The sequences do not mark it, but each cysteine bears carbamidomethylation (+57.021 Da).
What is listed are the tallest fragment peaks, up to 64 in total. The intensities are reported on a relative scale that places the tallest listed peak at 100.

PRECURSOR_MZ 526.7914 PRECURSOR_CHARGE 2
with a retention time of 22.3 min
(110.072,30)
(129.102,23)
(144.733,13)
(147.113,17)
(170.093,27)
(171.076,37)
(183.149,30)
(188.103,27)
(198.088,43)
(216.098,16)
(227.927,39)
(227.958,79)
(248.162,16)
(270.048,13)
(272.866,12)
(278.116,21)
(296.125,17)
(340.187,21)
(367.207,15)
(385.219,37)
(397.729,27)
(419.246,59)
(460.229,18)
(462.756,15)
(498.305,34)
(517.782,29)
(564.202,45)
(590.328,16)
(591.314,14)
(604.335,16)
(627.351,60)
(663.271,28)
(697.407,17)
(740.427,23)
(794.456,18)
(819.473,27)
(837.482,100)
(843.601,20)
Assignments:
147.11 y1
248.16 y2
385.22 y3
498.31 y4
627.35 y5
740.43 y6
837.48 y7
419.25 y7++
462.76 y8++
216.10 b2
129.10 y1-H2O
367.21 y3-H2O
819.47 y7-H2O
198.09 b2-H2O
296.13 b3-NH3
188.10 a2
517.78 precursor-H2O++
340.19 internal-PIE
590.33 internal-PIELH
110.07 imm H
Leading candidate: QSPIELHTK [high]
Mods: none; Molecular formula: C46H77N13O15; Theoretical neutral mass: 1051.5662 Da; Mass error: +1.9 ppm; Intensity explained: 57%; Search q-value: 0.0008; Precursor neutral mass: 1051.568 Da

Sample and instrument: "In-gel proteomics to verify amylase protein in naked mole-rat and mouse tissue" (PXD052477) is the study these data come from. Organisms in this study: Mus musculus and Heterocephalus glaber. Recorded for this sample: extract: in-gel tryptic digest. Protease for the digest: trypsin. These are HCD spectra acquired on Orbitrap Exploris 480.